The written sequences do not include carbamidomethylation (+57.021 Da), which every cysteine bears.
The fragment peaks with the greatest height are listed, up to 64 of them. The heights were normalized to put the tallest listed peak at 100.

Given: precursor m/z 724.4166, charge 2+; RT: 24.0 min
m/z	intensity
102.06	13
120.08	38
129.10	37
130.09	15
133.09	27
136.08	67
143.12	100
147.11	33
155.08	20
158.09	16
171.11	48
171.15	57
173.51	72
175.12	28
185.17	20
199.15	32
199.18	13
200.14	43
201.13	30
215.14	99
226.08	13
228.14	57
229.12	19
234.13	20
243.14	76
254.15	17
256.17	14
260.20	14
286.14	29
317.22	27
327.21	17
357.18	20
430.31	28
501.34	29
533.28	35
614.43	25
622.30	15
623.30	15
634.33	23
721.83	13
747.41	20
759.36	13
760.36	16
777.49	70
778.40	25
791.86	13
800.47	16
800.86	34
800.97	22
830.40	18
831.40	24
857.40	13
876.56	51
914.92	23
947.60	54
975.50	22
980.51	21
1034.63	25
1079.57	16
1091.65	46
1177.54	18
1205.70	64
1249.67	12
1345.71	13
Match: LENGSAVYLALGLK - 0.99
Calculated monoisotopic mass: 1446.8082 Da | Precursor mass error: +7.2 ppm | Bond coverage: 12 of 13 | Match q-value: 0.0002 | Protein match: Ran GTPase-activating protein 1 (RNA1, P11745) | Protein's organism: Saccharomyces cerevisiae | Precursor neutral mass: 1446.819 Da
Interpreted peaks: 102.06 E immonium; 129.10 y1-H2O; 130.09 y1-NH3; 136.08 Y immonium; 147.11 y1; 215.14 a2; 243.14 b2; 260.20 y2; 317.22 y3; 357.18 b3; 430.31 y4; 501.34 y5; 614.43 y6; 777.49 y7; 876.56 y8; 947.60 y9; 1034.63 y10; 1091.65 y11; 1205.70 y12

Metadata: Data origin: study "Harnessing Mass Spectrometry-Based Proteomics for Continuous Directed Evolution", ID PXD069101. The sample was prepared from Saccharomyces cerevisiae. Sample conditions: method: nano C18 LC, Orbitrap Fusion DDA, label-free. For digestion, trypsin was used. Fragment ions were generated by HCD.